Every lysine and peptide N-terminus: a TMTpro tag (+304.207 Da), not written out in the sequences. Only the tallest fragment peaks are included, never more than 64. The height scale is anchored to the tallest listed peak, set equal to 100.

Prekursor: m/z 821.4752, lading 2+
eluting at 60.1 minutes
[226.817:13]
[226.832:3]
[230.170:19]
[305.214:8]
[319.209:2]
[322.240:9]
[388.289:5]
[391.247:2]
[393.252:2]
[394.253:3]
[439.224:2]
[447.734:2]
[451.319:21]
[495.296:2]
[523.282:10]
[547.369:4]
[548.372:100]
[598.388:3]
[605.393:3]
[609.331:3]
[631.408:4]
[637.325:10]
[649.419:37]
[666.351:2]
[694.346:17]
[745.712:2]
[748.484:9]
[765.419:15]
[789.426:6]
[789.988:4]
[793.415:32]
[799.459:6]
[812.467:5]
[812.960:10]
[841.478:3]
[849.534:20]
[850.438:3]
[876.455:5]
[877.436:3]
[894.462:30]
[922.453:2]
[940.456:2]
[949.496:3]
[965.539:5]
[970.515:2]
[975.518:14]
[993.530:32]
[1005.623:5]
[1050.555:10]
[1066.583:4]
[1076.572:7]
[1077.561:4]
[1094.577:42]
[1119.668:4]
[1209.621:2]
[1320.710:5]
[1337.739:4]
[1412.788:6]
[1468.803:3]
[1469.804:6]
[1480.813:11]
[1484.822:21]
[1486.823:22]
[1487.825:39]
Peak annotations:
451.319 → y1 +K
548.372 → y2 +P
649.419 → y3 +T
748.484 → y4 +V
849.534 → y5 +T
1005.623 → y7 +GV
1119.668 → y8 +N
523.282 → b1 +W(diox)
637.325 → b2 +N
694.346 → b3 +G
793.415 → b4 +V
894.462 → b5 +T
993.530 → b6 +V
1094.577 → b7 +T
631.408 → y3-H2O
876.455 → b5-H2O
877.436 → b5-NH3
975.518 → b6-H2O
1076.572 → b7-H2O
609.331 → a2
666.351 → a3
765.419 → a4
965.539 → a6
1066.583 → a7
812.467 → precursor-H2O^2
812.960 → precursor-NH3^2
305.214 → cleaved tag
Best hit: W(diox)NGVTVTPK - very likely, 90%
Modified residues: dioxidation on W1 | Monoisotopic mass: 1640.9383 Da | Matched intensity: 65% | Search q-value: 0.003

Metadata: The digesting enzyme was trypsin. For these measurements the instrument was Orbitrap Fusion Lumos.